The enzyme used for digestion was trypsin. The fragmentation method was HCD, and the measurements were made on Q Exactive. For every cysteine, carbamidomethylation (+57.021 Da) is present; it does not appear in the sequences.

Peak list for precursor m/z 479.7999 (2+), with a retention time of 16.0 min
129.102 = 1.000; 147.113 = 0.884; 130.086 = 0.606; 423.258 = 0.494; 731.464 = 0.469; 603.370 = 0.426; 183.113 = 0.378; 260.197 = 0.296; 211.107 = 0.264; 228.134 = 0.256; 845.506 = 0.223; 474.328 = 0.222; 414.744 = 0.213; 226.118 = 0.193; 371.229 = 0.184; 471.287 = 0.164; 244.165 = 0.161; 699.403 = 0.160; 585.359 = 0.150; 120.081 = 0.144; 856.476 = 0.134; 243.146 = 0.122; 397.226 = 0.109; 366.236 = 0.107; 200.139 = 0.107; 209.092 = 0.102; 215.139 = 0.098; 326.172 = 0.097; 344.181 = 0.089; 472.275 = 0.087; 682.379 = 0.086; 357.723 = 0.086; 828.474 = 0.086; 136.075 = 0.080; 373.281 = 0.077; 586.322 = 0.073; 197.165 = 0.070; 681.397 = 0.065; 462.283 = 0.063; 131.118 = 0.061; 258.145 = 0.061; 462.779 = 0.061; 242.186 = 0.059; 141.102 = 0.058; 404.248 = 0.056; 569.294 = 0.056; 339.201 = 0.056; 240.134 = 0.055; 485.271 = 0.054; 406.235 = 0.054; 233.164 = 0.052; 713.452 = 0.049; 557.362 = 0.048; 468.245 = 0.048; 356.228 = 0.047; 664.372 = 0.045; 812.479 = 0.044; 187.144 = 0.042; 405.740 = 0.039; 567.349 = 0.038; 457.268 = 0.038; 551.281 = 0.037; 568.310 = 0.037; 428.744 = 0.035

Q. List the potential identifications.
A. LNKETLLK (99%)

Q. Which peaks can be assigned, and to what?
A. 129.102 y1-H2O, 130.086 y1-NH3, 147.113 y1, 187.144 int(TL-CO), 200.139 a2, 211.107 b2-NH3, 215.139 int(TL), 228.134 b2, 240.134 int(KE-H2O), 242.186 y2-H2O, 243.146 int(NK), 258.145 int(KE), 260.197 y2, 326.172 int(ETL-H2O), 339.201 b3-NH3, 344.181 int(ETL), 356.228 b3, 357.723 y6-NH3^2, 366.236 y6^2, 373.281 y3, 414.744 y7-NH3^2, 423.258 y7^2, 457.268 int(ETLL), 468.245 b4-NH3, 471.287 parent-NH3^2, 472.275 int(KETL), 474.328 y4, 485.271 b4, 568.310 b5-H2O, 569.294 b5-NH3, 585.359 y5-H2O, 586.322 b5, 603.370 y5, 681.397 b6-H2O, 682.379 b6-NH3, 699.403 b6, 713.452 y6-H2O, 731.464 y6, 812.479 b7, 828.474 y7-NH3, 845.506 y7

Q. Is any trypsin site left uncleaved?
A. 1; cleavage was missed after K3.